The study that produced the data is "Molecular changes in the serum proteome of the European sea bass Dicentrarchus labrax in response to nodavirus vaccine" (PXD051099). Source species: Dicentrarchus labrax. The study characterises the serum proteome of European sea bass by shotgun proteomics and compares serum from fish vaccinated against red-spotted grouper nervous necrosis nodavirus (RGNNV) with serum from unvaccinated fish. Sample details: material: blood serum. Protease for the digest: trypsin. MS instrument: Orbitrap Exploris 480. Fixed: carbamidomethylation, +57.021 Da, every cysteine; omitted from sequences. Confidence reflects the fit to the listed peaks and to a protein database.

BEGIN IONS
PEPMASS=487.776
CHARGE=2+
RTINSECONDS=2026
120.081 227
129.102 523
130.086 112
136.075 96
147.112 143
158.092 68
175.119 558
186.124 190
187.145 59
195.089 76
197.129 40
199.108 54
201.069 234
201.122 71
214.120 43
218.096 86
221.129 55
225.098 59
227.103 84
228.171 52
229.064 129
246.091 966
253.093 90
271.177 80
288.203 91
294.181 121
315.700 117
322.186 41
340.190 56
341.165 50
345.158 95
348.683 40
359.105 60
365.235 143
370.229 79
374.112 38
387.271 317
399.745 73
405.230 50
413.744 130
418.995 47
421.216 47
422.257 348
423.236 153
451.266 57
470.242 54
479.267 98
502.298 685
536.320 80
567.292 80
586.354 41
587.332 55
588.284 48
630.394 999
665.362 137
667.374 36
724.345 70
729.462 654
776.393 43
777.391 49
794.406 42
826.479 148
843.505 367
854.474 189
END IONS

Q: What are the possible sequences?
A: MNVKDVLR (very high, 99%)

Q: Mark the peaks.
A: 158.092 (y1-NH3) | 175.119 (y1) | 186.124 (internal-NV-CO) | 214.120 (internal-NV) | 218.096 (a2) | 228.171 (internal-VK) | 229.064 (b2-NH3) | 246.091 (b2) | 271.177 (y2-NH3) | 288.203 (y2) | 315.700 (y5++) | 345.158 (b3) | 365.235 (y6++) | 387.271 (y3) | 413.744 (y7-NH3++) | 422.257 (y7++) | 479.267 (precursor-NH3++) | 502.298 (y4) | 588.284 (b5) | 630.394 (y5) | 729.462 (y6) | 826.479 (y7-NH3) | 843.505 (y7)
Probable second peptide in the scan: ISHTQPEEITFR (3+, m/z 486.58): 201.122 (b2) | 322.186 (y2) | 423.236 (y3) | 536.320 (y4) | 567.292 (b5) | 665.362 (y5) | 794.406 (y6)